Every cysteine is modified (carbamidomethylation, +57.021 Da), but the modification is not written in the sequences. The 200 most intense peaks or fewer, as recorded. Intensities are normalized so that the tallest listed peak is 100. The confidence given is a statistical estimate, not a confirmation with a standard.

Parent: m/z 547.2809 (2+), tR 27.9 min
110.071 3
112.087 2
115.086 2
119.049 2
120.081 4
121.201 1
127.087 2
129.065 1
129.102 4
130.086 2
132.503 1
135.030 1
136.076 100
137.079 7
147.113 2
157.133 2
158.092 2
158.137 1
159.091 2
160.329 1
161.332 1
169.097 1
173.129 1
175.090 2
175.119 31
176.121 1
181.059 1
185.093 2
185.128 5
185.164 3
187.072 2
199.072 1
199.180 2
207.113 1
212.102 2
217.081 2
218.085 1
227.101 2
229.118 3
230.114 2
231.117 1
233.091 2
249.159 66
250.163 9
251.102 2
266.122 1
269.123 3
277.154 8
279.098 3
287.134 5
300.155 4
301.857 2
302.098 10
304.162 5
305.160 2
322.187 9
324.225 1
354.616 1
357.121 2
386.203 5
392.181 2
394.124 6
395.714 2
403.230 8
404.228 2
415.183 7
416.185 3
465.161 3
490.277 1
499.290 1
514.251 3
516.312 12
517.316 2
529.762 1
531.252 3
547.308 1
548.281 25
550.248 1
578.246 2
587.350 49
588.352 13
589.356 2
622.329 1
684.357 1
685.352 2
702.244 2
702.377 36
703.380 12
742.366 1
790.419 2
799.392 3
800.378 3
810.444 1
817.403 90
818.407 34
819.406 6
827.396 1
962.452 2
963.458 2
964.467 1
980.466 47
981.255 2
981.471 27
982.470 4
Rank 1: IYDDALVER
Certainty: 99%
Theoretical neutral mass: 1092.5451 Da
Order taken from the database: none
Matched peaks:
112.087,Imm-R-17
136.076,Imm-Y
137.079,Imm-Y isotope
157.133,internal AL-28
158.092,y1-17
175.119,y1
176.121,y1 isotope
185.128,internal AL
187.072,internal DA
229.118,internal VE
249.159,a2
250.163,a2 isotope
251.102,internal YD-28
277.154,b2
279.098,internal YD
287.134,y2-17
300.155,internal DAL
302.098,internal DDA
304.162,y2
386.203,y3-17
392.181,b3
394.124,internal YDD
403.230,y3
415.183,internal DDAL
416.185,internal DDAL isotope
465.161,internal YDDA
499.290,y4-17
516.312,y4
517.316,y4 isotope
550.248,a5
578.246,b5
587.350,y5
588.352,y5 isotope
589.356,y5 2nd isotope
685.352,y6-17
702.377,y6
703.380,y6 isotope
799.392,y7-18
800.378,y7-17
817.403,y7
818.407,y7 isotope
819.406,y7 2nd isotope
962.452,y8-18
963.458,y8-18 isotope
964.467,y8-18 2nd isotope
980.466,y8
981.471,y8 isotope
982.470,y8 2nd isotope

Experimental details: Protease used: trypsin. Instrument: Q Exactive, HCD.